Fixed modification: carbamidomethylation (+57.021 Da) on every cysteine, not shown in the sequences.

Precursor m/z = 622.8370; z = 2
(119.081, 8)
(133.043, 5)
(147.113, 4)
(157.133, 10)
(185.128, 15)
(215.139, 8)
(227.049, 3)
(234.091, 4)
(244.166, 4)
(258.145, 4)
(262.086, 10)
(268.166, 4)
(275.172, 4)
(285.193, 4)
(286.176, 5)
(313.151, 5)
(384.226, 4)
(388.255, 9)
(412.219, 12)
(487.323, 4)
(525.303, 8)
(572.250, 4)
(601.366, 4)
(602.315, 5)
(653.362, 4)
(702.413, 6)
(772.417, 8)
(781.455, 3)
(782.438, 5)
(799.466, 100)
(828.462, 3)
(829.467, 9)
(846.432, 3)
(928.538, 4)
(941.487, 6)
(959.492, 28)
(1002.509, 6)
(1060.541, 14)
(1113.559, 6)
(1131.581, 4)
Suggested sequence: LATCPTNVLQK (0.99)
Modified residues: only the fixed ones; Formula: C53H93N15O17S; Calculated mass: 1243.6595 Da; Precursor mass error: -0.0 ppm; Explained intensity: 78%; Backbone bonds with an ion: 10 of 10; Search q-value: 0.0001; Source protein: Uncharacterized protein (g.18409, A0A1B6GWQ8); Residues: 35-45; Observed mass: 1243.659 Da; Residues the ladder does not order: none
Assignments:
(119.081, 8) (?)
(133.043, 5) (imm. C(cam))
(147.113, 4) (y1+)
(157.133, 10) (a2+)
(185.128, 15) (b2+)
(215.139, 8) (?)
(227.049, 3) (?)
(234.091, 4) (int TC-CO)
(244.166, 4) (?)
(258.145, 4) (y2-NH3+)
(262.086, 10) (int TC)
(268.166, 4) (b3-H2O+)
(275.172, 4) (y2+)
(285.193, 4) (?)
(286.176, 5) (b3+)
(313.151, 5) (int PTN)
(384.226, 4) (?)
(388.255, 9) (y3+)
(412.219, 12) (int PTNV)
(487.323, 4) (y4+)
(525.303, 8) (int PTNVL)
(572.250, 4) (?)
(601.366, 4) (y5+)
(602.315, 5) (?)
(653.362, 4) (int PTNVLQ)
(702.413, 6) (y6+)
(772.417, 8) (?)
(781.455, 3) (y7-H2O+)
(782.438, 5) (y7-NH3+)
(799.466, 100) (y7+)
(828.462, 3) (?)
(829.467, 9) (?)
(846.432, 3) (?)
(928.538, 4) (?)
(941.487, 6) (y8-H2O+)
(959.492, 28) (y8+)
(1002.509, 6) (?)
(1060.541, 14) (y9+)
(1113.559, 6) (?)
(1131.581, 4) (y10+)

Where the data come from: Digestion of the proteins employed trypsin. Instrument for these spectra: Orbitrap Fusion Lumos.